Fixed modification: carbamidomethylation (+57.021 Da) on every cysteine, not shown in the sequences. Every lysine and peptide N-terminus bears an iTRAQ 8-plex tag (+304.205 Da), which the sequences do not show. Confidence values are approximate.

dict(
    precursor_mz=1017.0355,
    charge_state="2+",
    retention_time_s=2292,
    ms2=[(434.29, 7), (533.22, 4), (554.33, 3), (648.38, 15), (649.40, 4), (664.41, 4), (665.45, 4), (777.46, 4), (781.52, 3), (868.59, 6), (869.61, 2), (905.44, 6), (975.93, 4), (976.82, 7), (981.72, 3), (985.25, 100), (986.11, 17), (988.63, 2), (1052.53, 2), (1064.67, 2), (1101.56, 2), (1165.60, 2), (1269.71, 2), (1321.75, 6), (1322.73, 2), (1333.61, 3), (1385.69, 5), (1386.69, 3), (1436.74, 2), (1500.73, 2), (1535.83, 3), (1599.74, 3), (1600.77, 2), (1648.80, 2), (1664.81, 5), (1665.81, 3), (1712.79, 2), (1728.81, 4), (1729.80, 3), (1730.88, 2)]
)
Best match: EVDEQM[+31.9898]LSVQSK, 40%
Annotation: 533.22 b2; 648.38 b3; 777.46 b4; 905.44 b5; 1385.69 y9; 1386.69 y9 isotope; 1500.73 y10; 1599.74 y11; 1600.77 y11 isotope

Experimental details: Sample: Rattus rattus. Sample conditions: material: INS-1E insulinoma cells; strain: INS-1E. Protein digestion was performed with trypsin. Note that the data were acquired on LTQ Orbitrap Velos with CID fragmentation. MS2 resolution: low (0.5 m/z tolerance).